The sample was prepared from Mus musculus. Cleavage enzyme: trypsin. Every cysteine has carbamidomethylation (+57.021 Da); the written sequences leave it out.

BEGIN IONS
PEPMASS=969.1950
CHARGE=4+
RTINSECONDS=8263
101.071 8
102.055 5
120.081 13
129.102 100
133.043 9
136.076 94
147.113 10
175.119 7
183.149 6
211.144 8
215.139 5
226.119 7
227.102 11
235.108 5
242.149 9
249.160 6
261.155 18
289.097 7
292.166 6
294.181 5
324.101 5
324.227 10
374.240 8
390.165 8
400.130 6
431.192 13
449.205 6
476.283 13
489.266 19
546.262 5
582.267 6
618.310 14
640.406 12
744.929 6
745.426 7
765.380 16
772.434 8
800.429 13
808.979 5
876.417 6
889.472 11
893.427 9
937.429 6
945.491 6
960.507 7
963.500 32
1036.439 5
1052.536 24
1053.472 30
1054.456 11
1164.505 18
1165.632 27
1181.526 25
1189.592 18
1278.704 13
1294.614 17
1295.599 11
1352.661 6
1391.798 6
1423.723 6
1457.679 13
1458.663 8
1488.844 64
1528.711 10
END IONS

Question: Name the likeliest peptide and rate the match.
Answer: {"KSPLTICYPEYAGSNTYEEAAAYIQCQFEDLNK": "very strong"}

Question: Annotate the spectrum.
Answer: 101.07 [immonium Q], 102.06 [immonium E], 120.08 [immonium F], 129.10 [y1-H2O], 133.04 [immonium C(cam)], 136.08 [immonium Y], 147.11 [y1], 183.15 [int. PL-CO], 211.14 [int. PL], 215.14 [int. LT], 227.10 [int. PE], 235.11 [int. YA], 242.15 [int. IQ], 261.16 [y2], 289.10 [int. QC], 324.10 [int. CY], 374.24 [y3], 390.17 [int. YPE], 489.27 [y4], 582.27 [y9-H2O(2+)], 618.31 [y5], 640.41 [b6], 765.38 [y6], 772.43 [a7], 800.43 [b7], 876.42 [y7-NH3], 893.43 [y7], 945.49 [b8-H2O], 963.50 [b8], 1036.44 [y8-NH3], 1053.47 [y8], 1164.51 [y9-NH3], 1181.53 [y9], 1189.59 [b10], 1294.61 [y10], 1352.66 [b11], 1457.68 [y11], 1528.71 [y12]

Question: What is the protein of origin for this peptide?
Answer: Guanine nucleotide-binding protein G(i) subunit alpha-1 (Gnai1, B2RSH2), residues 280 to 312.

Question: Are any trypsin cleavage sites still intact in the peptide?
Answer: Cleavage was missed after K1, for a total of 1.